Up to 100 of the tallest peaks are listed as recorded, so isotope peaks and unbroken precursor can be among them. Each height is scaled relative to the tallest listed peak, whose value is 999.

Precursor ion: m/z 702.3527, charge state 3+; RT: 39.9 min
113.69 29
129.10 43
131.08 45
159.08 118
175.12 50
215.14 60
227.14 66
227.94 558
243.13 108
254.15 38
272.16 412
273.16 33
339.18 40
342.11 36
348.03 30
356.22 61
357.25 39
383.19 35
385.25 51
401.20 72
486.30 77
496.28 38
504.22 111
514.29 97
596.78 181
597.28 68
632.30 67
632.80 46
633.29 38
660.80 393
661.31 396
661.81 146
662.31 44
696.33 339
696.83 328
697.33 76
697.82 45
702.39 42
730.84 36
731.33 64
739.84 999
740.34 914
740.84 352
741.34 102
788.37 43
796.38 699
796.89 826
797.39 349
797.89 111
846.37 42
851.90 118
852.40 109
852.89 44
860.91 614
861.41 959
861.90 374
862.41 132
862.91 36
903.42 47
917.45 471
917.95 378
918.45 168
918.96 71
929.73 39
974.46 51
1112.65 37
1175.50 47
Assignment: TGLLELSAGAGSGAGGERW(+31.99)QR
How sure: 85%
Close rivals: none found
Formula: C87H141N29O32 | Calculated monoisotopic mass: 2104.0297 Da | Backbone bonds with an ion: 11 of 20 | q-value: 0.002 | Source protein: Alpha-1-syntrophin (Snta1, G5BPU9) | Protein positions: 10-30 | Protein's organism: Heterocephalus glaber | Measured neutral mass: 2104.036 Da | Order not shown by the fragments: T1-G2, G11-E17, R18-Q20
Identified fragments: 739.84: y15^2; 861.41: y17^2+i; 740.34: y15^2+i; 796.89: y16^2+i; 796.38: y16^2; 860.91: y17^2; 917.45: y18^2; 272.16: b3; 661.31: y13^2+i; 660.80: y13^2; 917.95: y18^2+i; 861.90: y17^2+2i; 740.84: y15^2+2i; 797.39: y16^2+2i; 696.33: y14^2; 696.83: y14^2+i; 596.78: y11^2; 918.45: y18^2+2i; 661.81: y13^2+2i; 862.41: y17^2+3i; 159.08: b2; 851.90: y17-H2O^2; 797.89: y16^2+3i; 504.22: y3-NH3; 852.40: y17-H2O^2+i; 243.13: int LE; 741.34: y15^2+3i; 514.29: b5; 697.33: y14^2+2i; 401.20: int ELSA; 918.96: y18^2+3i; 597.28: y11^2+i; 632.30: y12^2; 731.33: y15-NH3^2; 356.22: int LLE; 215.14: int LE-CO; 385.25: b4; 974.46: y8-NH3; 175.12: y1; 903.42: y7-NH3; 632.80: y12^2+i; 131.08: a2; 662.31: y13^2+3i; 339.18: y4^2; 357.25: a4; 496.28: b5-H2O; 254.15: b3-H2O; 730.84: y15-H2O^2; 273.16: b3+i

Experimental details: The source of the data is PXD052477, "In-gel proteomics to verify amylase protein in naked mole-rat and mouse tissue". Species listed for the study: Mus musculus and Heterocephalus glaber. Experimental condition: extract: in-gel tryptic digest. The protease used was trypsin. Mass spectrometer: Orbitrap Exploris 480. Fragmentation method: HCD.